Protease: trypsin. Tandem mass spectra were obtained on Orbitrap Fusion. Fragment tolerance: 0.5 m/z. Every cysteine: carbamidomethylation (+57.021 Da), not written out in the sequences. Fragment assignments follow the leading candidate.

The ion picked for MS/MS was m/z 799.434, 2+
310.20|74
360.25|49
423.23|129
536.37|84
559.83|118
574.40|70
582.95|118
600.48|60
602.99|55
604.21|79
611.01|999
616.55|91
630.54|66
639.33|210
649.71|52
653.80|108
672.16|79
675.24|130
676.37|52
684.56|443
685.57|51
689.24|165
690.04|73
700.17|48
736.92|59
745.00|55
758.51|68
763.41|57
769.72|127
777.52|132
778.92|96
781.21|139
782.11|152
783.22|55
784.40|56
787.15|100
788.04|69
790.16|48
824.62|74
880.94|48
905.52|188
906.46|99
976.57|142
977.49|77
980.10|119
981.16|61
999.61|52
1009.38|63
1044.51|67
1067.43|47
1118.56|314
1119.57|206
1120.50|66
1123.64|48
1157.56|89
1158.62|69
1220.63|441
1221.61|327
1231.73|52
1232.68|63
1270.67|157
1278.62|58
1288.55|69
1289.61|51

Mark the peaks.
y2 (310.20), b3-H2O (360.25), y3 (423.23), y4 (536.37), b5-H2O (604.21), y10^2+ (611.01), b6-H2O (675.24), b6-H2O iso1 (676.37), y11^2+ (684.56), y6 (777.52), y7 (905.52), y7 iso1 (906.46), y8 (976.57), y8 iso1 (977.49), b9-H2O (1044.51), y9 (1123.64), b10-H2O (1157.56), y10 (1220.63), y10 iso1 (1221.61), b11-H2O (1270.67), b11 (1288.55), b11 iso1 (1289.61)

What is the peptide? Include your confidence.
- ETFPFAQQLLIYK - 99%

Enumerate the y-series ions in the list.
y2, y3, y4, y6, y7, y8, y9, y10 and y11.

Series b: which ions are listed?
b11.

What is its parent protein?
Ubiquitin receptor RAD23 (KP509_18G040300, A0A8T2SNW9), residues 37 to 49.